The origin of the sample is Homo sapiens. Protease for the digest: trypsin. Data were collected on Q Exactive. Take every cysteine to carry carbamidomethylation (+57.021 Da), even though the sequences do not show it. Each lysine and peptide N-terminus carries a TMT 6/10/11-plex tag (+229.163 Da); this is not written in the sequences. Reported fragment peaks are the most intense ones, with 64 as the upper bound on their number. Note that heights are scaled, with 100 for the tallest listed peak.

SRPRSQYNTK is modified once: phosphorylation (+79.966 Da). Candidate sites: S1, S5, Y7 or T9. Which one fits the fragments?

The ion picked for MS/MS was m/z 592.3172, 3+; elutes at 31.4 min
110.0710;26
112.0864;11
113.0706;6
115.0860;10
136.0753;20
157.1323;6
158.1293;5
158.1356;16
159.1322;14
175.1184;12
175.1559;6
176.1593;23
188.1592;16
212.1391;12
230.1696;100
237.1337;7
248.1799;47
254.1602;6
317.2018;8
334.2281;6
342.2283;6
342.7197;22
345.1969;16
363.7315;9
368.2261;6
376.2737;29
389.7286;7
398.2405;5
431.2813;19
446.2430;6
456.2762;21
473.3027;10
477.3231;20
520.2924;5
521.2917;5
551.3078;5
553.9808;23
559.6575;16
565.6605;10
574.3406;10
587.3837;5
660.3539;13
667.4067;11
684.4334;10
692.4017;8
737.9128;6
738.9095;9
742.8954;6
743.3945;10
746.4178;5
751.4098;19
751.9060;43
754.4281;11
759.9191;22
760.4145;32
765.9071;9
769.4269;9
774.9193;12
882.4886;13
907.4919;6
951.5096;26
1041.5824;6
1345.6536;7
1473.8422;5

S5 fits y(4) at 754.4281 and y(5) at 882.4886; the alternative, Y7, fails to. With the modification on S5 there is a fit to b(1) at 317.2018, b(4)(2+) at 363.7315 and b(2) at 473.3027; with it on S1 there is not. The site that agrees with y(2) at 477.3231, y(4) at 754.4281 and y(5) at 882.4886 is S5 and not T9. The modification is assigned to S5: SRPRS[+79.9663]QYNTK.

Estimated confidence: 99%
Marked peaks: 112.0864 -> Imm-R-17, 136.0753 -> Imm-Y, 230.1696 -> cleaved tag, 317.2018 -> b(1), 363.7315 -> b(4)(2+), 376.2737 -> y(1), 398.2405 -> b(5)-98(2+), 456.2762 -> b(2)-17, 473.3027 -> b(2), 477.3231 -> y(2), 559.6575 -> prec-98(3+), 574.3406 -> y(3)-17, 754.4281 -> y(4), 882.4886 -> y(5), 951.5096 -> y(6)-98